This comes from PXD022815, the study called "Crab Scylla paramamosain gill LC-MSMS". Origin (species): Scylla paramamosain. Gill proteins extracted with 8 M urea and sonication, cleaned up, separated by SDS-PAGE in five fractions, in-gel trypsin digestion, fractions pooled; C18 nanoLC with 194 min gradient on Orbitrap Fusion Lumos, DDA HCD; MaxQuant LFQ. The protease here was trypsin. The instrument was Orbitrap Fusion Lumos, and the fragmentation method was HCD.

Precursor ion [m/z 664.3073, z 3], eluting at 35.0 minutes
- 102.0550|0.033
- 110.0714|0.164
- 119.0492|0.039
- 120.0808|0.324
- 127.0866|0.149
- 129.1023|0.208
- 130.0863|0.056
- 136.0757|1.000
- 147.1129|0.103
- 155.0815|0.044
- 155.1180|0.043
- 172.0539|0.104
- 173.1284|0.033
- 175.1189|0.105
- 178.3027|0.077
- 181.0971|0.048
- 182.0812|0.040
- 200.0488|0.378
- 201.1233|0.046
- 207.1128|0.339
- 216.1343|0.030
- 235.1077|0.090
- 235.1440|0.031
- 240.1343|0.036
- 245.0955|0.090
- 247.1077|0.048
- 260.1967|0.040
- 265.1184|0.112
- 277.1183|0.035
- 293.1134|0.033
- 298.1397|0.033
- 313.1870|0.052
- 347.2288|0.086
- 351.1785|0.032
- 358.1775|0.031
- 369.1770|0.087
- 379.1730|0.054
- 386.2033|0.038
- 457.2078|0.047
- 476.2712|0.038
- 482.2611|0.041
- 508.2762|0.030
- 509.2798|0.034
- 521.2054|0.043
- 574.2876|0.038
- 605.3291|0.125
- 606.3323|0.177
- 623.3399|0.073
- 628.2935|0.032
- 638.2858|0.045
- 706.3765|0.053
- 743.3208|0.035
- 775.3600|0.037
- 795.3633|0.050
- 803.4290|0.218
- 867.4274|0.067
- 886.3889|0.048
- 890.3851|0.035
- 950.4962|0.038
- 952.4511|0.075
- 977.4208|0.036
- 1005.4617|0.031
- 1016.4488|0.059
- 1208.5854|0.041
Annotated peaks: 147.1129 = y1+ +K | 260.1967 = y2+ +L | 347.2288 = y3+ +S | 476.2712 = y4+ +E | 623.3399 = y5+ +F | 867.4274 = y7+ +PM[Oxidation] | 235.1077 = b2+ +YA | 977.4208 = b9+ | 129.1023 = y1-H2O+ | 130.0863 = y1-NH3+ | 605.3291 = y5-H2O+ | 706.3765 = y6-CH4SO+ | 803.4290 = y7-CH4SO+ | 950.4962 = y8-CH4SO+ | 1208.5854 = y10-CH4SO+ | 207.1128 = a2+ | 127.0866 = int GP-CO | 155.0815 = int GP | 173.1284 = int SL-CO | 201.1233 = int SL | 216.1343 = int SK | 245.0955 = int PM[Oxidation] | 277.1183 = int EF | 313.1870 = int PSK | 521.2054 = int EFPM[Oxidation] | 102.0550 = Imm-E | 120.0808 = Imm-F | 136.0757 = Imm-Y
Call: YADGPSKEEFPM[Oxidation]FESLK
Match confidence: 99%
Lower-ranked matches: n/a
Modifications: oxidation on M12
Molecular formula: C90H131N19O30S
Calculated mass: 1989.9030 Da
Precursor error: -1.5 ppm
Share of listed intensity explained: 60%
Bonds covered: 8 of 16
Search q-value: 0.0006
From protein: Phosphoglycerate mutase (O3P69_017993, A0AAW0TIS7)
Taxon: Scylla paramamosain
Precursor neutral mass: 1989.900 Da
Order not shown by the fragments: Y1-A2, D3-E9, P11-M12